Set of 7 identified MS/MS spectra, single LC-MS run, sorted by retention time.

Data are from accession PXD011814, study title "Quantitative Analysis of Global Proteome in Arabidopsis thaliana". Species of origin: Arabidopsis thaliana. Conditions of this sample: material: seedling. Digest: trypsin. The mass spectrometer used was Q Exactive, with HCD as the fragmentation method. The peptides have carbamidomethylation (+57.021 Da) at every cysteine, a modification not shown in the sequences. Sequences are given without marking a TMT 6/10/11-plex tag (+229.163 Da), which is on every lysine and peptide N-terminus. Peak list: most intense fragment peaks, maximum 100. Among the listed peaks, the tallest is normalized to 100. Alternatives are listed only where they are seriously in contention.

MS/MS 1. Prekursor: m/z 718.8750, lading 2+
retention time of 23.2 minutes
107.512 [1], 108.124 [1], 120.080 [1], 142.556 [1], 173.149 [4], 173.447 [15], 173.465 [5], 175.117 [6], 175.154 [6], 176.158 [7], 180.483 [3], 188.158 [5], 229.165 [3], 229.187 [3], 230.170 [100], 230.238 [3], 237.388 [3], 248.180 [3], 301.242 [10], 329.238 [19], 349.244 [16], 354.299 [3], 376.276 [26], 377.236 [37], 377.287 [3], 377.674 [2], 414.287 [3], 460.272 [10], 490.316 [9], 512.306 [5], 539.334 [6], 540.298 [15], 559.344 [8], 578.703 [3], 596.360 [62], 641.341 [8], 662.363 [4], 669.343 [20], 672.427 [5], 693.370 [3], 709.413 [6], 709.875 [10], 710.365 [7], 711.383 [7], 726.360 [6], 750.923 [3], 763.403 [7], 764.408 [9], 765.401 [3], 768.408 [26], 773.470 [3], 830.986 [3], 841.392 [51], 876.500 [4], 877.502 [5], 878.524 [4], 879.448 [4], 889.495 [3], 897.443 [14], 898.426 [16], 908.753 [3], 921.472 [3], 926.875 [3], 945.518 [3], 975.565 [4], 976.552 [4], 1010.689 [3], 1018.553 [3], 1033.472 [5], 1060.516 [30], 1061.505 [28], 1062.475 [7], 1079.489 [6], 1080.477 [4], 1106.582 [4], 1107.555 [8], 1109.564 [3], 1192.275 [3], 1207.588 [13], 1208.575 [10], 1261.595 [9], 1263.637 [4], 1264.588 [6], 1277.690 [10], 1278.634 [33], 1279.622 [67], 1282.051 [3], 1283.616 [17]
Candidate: FYEGDGYK (0.99)
Precursor mass error: -2.4 ppm
Annotated peaks:
m/z 376.28: y1
m/z 539.33: y2
m/z 596.36: y3
m/z 711.38: y4
m/z 768.41: y5
m/z 897.44: y6
m/z 1060.52: y7
m/z 377.24: b1
m/z 540.30: b2
m/z 669.34: b3
m/z 726.36: b4
m/z 841.39: b5
m/z 898.43: b6
m/z 693.37: y4-H2O
m/z 879.45: y6-H2O
m/z 349.24: a1
m/z 512.31: a2
m/z 641.34: a3
m/z 709.88: prec-H2O++
m/z 710.37: prec-NH3++
m/z 120.08: F immonium
m/z 230.17: intact tag

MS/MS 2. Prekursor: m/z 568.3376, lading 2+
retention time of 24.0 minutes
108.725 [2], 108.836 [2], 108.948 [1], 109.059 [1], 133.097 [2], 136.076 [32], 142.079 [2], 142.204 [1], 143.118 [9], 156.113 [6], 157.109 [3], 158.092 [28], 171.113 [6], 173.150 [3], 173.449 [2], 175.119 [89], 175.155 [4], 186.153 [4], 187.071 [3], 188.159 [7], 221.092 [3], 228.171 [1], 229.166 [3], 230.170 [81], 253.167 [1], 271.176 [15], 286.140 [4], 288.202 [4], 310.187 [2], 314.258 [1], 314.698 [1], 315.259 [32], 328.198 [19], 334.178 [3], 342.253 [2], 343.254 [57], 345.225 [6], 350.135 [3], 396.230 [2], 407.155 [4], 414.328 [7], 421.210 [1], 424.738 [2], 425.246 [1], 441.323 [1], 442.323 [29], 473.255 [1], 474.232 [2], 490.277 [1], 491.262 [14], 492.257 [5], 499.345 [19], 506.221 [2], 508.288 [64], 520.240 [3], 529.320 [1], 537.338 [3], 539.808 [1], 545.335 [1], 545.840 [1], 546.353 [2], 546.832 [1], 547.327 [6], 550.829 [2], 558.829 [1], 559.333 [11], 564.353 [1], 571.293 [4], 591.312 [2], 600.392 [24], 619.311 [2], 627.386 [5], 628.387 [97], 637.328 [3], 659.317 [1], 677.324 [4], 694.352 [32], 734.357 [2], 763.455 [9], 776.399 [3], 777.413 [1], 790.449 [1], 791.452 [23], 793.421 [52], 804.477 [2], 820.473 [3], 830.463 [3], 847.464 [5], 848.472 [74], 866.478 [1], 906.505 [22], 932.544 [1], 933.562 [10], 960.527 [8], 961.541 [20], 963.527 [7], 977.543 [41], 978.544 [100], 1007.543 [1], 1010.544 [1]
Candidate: LVGEYGLR (0.99)
Precursor mass error: +0.6 ppm
Annotated peaks:
m/z 175.12: y1
m/z 288.20: y2
m/z 345.23: y3
m/z 508.29: y4
m/z 637.33: y5
m/z 694.35: y6
m/z 793.42: y7
m/z 343.25: b1
m/z 442.32: b2
m/z 499.35: b3
m/z 628.39: b4
m/z 791.45: b5
m/z 848.47: b6
m/z 157.11: y1-H2O
m/z 158.09: y1-NH3
m/z 271.18: y2-NH3
m/z 328.20: y3-NH3
m/z 490.28: y4-H2O
m/z 491.26: y4-NH3
m/z 677.32: y6-NH3
m/z 776.40: y7-NH3
m/z 830.46: b6-H2O
m/z 315.26: a1
m/z 414.33: a2
m/z 600.39: a4
m/z 763.46: a5
m/z 820.47: a6
m/z 559.33: prec-H2O++
m/z 143.12: int. GL-CO
m/z 171.11: int. GL
m/z 187.07: int. GE
m/z 221.09: int. YG
m/z 286.14: int. VGE
m/z 334.18: int. YGL
m/z 350.14: int. GEY
m/z 407.16: int. GEYG
m/z 136.08: Y immonium
m/z 230.17: intact tag

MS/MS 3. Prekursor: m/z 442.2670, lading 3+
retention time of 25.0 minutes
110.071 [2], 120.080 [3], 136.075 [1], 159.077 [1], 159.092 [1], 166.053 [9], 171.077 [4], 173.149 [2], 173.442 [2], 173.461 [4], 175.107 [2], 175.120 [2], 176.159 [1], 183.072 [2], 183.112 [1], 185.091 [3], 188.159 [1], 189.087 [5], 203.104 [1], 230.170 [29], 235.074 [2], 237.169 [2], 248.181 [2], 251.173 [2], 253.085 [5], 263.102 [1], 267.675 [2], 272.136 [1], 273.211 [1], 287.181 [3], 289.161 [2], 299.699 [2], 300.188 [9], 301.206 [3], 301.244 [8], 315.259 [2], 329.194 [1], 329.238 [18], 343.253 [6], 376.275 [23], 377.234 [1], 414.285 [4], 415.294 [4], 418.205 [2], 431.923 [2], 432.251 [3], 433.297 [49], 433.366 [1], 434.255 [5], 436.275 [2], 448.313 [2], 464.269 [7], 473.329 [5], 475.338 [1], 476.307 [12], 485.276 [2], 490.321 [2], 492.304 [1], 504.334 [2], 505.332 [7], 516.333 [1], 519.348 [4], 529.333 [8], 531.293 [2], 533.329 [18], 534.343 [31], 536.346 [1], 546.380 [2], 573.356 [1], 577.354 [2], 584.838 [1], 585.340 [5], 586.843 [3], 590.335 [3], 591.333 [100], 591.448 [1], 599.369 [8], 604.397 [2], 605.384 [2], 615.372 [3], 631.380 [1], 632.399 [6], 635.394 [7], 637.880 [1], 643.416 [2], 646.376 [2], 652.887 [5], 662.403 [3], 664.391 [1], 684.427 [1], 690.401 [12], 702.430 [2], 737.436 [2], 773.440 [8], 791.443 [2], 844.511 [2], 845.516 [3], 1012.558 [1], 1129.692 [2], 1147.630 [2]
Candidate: VFDVTTGK (0.99)
Precursor mass error: -0.9 ppm | Protein match: Probable steroid-binding protein 3 (MP3, Q9SK39) | Protein's organism: Arabidopsis thaliana
Annotated peaks:
m/z 376.28: y1
m/z 433.30: y2
m/z 534.34: y3
m/z 267.68: y3++
m/z 635.39: y4
m/z 329.24: b1
m/z 476.31: b2
m/z 591.33: b3
m/z 690.40: b4
m/z 791.44: b5
m/z 516.33: y3-H2O
m/z 773.44: b5-H2O
m/z 301.24: a1
m/z 448.31: a2
m/z 662.40: a4
m/z 159.08: int. TG
m/z 175.11: int. TT-CO
m/z 185.09: int. TT-H2O
m/z 203.10: int. TT
m/z 263.10: int. FD
m/z 120.08: F immonium
m/z 230.17: intact tag

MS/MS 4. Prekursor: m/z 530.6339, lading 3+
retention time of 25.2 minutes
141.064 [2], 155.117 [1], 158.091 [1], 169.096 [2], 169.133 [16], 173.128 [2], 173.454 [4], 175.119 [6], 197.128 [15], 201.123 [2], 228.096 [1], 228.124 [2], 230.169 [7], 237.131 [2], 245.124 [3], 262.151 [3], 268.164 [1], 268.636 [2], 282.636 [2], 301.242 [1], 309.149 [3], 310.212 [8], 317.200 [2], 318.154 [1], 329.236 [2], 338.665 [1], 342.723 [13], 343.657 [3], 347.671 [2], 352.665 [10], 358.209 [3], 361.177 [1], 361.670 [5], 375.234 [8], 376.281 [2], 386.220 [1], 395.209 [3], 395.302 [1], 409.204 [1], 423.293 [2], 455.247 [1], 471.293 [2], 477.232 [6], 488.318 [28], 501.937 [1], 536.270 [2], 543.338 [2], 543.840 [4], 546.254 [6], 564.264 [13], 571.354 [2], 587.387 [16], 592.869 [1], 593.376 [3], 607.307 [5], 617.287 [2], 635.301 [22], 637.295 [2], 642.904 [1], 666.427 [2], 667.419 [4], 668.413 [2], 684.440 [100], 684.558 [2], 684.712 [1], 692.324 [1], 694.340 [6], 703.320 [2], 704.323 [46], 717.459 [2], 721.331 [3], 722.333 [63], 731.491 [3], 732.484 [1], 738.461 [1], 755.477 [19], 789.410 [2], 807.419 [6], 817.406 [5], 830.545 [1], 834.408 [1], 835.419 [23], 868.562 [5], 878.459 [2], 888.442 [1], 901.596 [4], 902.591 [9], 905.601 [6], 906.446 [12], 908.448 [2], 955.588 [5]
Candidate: SCSASLAPVILSR (0.99)
Precursor mass error: -0.7 ppm
Annotated peaks:
m/z 175.12: y1
m/z 262.15: y2
m/z 375.23: y3
m/z 488.32: y4
m/z 587.39: y5
m/z 684.44: y6
m/z 342.72: y6++
m/z 755.48: y7
m/z 868.56: y8
m/z 955.59: y9
m/z 317.20: b1
m/z 477.23: b2
m/z 564.26: b3
m/z 635.30: b4
m/z 722.33: b5
m/z 835.42: b6
m/z 906.45: b7
m/z 158.09: y1-NH3
m/z 245.12: y2-NH3
m/z 358.21: y3-NH3
m/z 471.29: y4-NH3
m/z 666.43: y6-H2O
m/z 667.42: y6-NH3
m/z 546.25: b3-H2O
m/z 617.29: b4-H2O
m/z 704.32: b5-H2O
m/z 817.41: b6-H2O
m/z 888.44: b7-H2O
m/z 536.27: a3
m/z 607.31: a4
m/z 694.34: a5
m/z 807.42: a6
m/z 878.46: a7
m/z 169.10: int. AP
m/z 169.13: int. PV-CO
m/z 173.13: int. SL-CO
m/z 197.13: int. PV
m/z 201.12: int. SL
m/z 268.16: int. APV
m/z 310.21: int. PVI
m/z 423.29: int. PVIL
m/z 230.17: intact tag

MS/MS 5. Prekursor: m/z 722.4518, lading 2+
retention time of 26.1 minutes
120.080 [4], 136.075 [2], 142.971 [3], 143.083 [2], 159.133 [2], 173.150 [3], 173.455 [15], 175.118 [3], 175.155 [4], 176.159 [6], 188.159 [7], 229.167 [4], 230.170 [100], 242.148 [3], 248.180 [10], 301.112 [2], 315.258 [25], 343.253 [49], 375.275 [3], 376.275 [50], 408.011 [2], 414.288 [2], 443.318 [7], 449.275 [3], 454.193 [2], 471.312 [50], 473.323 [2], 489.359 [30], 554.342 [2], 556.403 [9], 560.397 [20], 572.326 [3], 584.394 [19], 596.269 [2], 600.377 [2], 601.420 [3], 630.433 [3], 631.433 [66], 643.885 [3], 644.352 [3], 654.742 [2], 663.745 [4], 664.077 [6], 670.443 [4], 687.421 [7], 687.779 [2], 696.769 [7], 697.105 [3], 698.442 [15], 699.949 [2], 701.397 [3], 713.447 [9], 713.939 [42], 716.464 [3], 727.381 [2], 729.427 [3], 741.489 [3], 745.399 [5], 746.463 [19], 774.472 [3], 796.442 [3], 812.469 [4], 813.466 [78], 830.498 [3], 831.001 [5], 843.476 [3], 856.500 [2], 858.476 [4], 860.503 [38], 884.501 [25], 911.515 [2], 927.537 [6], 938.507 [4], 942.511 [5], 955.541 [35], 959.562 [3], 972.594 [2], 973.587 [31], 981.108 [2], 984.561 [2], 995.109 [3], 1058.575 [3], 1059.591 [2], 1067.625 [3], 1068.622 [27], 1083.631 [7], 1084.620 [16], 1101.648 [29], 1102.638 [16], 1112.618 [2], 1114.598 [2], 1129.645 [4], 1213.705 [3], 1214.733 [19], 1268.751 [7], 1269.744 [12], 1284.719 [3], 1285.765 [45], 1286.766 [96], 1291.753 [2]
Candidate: LQLNDAALK (0.99)
Precursor mass error: +1.9 ppm | Protein match: Translation factor GUF1 homolog, chloroplastic (At5g08650, Q9FNM5) | Protein's organism: Arabidopsis thaliana
Annotated peaks:
m/z 376.28: y1
m/z 489.36: y2
m/z 560.40: y3
m/z 631.43: y4
m/z 746.46: y5
m/z 860.50: y6
m/z 973.59: y7
m/z 1101.65: y8
m/z 343.25: b1
m/z 471.31: b2
m/z 584.39: b3
m/z 698.44: b4
m/z 813.47: b5
m/z 884.50: b6
m/z 955.54: b7
m/z 1068.62: b8
m/z 729.43: y5-NH3
m/z 843.48: y6-NH3
m/z 1083.63: y8-H2O
m/z 1084.62: y8-NH3
m/z 796.44: b5-NH3
m/z 938.51: b7-NH3
m/z 315.26: a1
m/z 443.32: a2
m/z 556.40: a3
m/z 670.44: a4
m/z 713.45: prec-H2O++
m/z 713.94: prec-NH3++
m/z 143.08: int. AA
m/z 242.15: int. QL
m/z 301.11: int. NDA
m/z 230.17: intact tag

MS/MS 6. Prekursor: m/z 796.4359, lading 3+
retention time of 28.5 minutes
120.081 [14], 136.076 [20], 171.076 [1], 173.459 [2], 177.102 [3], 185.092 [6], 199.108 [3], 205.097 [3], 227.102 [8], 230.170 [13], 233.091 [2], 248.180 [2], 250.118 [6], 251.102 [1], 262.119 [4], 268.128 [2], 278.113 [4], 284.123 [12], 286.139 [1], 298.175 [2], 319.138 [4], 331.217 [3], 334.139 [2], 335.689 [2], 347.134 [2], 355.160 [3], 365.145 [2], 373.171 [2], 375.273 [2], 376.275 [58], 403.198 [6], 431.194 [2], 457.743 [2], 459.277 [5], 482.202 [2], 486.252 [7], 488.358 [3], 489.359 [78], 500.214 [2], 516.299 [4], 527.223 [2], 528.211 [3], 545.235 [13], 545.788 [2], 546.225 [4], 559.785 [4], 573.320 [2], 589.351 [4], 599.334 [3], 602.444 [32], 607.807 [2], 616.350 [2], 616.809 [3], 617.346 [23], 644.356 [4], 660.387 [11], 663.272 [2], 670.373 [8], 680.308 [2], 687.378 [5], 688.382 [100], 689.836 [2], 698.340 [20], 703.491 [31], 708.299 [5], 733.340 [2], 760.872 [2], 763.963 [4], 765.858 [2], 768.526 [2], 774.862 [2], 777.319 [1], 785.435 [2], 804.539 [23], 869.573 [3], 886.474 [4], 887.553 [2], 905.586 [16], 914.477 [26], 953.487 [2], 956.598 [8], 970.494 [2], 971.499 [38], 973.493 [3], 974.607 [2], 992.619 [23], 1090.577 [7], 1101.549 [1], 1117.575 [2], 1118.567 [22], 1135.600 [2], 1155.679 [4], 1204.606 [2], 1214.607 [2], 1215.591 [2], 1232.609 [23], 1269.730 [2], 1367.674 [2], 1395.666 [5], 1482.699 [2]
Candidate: TQGTAPEGFNYSTTTLLK (0.99)
Precursor mass error: +3.0 ppm
Annotated peaks:
m/z 376.28: y1
m/z 489.36: y2
m/z 602.44: y3
m/z 703.49: y4
m/z 804.54: y5
m/z 905.59: y6
m/z 992.62: y7
m/z 1155.68: y8
m/z 1269.73: y9
m/z 331.22: b1
m/z 459.28: b2
m/z 516.30: b3
m/z 617.35: b4
m/z 688.38: b5
m/z 785.44: b6
m/z 914.48: b7
m/z 971.50: b8
m/z 1118.57: b9
m/z 1232.61: b10
m/z 1395.67: b11
m/z 1482.70: b12
m/z 974.61: y7-H2O
m/z 599.33: b4-H2O
m/z 670.37: b5-H2O
m/z 953.49: b8-H2O
m/z 1101.55: b9-NH3
m/z 1214.61: b10-H2O
m/z 1215.59: b10-NH3
m/z 589.35: a4
m/z 660.39: a5
m/z 1090.58: a9
m/z 1367.67: a11
m/z 177.10: int. GF-CO
m/z 199.11: int. PE-CO
m/z 205.10: int. GF
m/z 227.10: int. PE
m/z 233.09: int. YS-H2O
m/z 250.12: int. NY-CO
m/z 251.10: int. YS
m/z 262.12: int. FN
m/z 278.11: int. NY
m/z 284.12: int. PEG
m/z 319.14: int. GFN
m/z 334.14: int. EGF
m/z 347.13: int. NYS-H2O
m/z 355.16: int. APEG
m/z 365.15: int. NYS
m/z 431.19: int. PEGF
m/z 482.20: int. GFNY
m/z 545.24: int. PEGFN
m/z 708.30: int. PEGFNY
m/z 120.08: F immonium
m/z 136.08: Y immonium
m/z 230.17: intact tag

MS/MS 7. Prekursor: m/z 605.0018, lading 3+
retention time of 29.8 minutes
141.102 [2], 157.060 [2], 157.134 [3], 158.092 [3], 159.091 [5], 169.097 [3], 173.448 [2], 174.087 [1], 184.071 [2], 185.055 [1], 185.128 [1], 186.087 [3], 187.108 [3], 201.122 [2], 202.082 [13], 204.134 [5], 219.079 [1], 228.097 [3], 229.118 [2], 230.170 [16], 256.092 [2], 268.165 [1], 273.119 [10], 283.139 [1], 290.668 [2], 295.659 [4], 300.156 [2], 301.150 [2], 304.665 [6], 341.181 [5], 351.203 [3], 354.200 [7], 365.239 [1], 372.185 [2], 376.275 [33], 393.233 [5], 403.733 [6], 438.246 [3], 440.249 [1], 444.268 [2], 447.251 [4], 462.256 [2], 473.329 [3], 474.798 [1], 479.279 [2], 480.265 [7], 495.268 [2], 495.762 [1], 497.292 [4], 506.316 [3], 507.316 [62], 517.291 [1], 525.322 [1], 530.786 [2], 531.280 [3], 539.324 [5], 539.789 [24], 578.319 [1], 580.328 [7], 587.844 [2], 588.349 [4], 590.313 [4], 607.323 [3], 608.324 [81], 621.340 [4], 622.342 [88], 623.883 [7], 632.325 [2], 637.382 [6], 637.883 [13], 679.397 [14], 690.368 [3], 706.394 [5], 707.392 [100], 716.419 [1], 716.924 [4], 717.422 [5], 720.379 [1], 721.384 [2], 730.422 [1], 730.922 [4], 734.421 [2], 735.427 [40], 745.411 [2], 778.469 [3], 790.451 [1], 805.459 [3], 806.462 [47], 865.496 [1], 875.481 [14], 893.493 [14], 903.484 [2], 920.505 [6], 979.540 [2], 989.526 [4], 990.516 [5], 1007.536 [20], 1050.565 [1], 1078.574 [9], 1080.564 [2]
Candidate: YSQVVSNALDMK (0.99)
Precursor mass error: -1.2 ppm
Annotated peaks:
m/z 376.28: y1
m/z 507.32: y2
m/z 622.34: y3
m/z 735.43: y4
m/z 403.73: y5++
m/z 920.51: y6
m/z 393.23: b1
m/z 480.27: b2
m/z 608.32: b3
m/z 707.39: b4
m/z 806.46: b5
m/z 893.49: b6
m/z 1007.54: b7
m/z 1078.57: b8
m/z 717.42: y4-H2O
m/z 903.48: y6-NH3
m/z 495.27: y7-H2O++
m/z 495.76: y7-NH3++
m/z 462.26: b2-H2O
m/z 590.31: b3-H2O
m/z 690.37: b4-NH3
m/z 875.48: b6-H2O
m/z 989.53: b7-H2O
m/z 990.52: b7-NH3
m/z 365.24: a1
m/z 580.33: a3
m/z 679.40: a4
m/z 778.47: a5
m/z 865.50: a6
m/z 979.54: a7
m/z 157.13: int. AL-CO
m/z 158.09: int. NA-CO
m/z 169.10: int. VS-H2O
m/z 174.09: int. SN-CO
m/z 184.07: int. SN-H2O
m/z 185.13: int. AL
m/z 186.09: int. NA
m/z 187.11: int. VS
m/z 201.12: int. LD-CO
m/z 202.08: int. SN
m/z 229.12: int. LD
m/z 273.12: int. SNA
m/z 283.14: int. VSN-H2O
m/z 300.16: int. ALD
m/z 301.15: int. VSN
m/z 372.19: int. VSNA
m/z 230.17: intact tag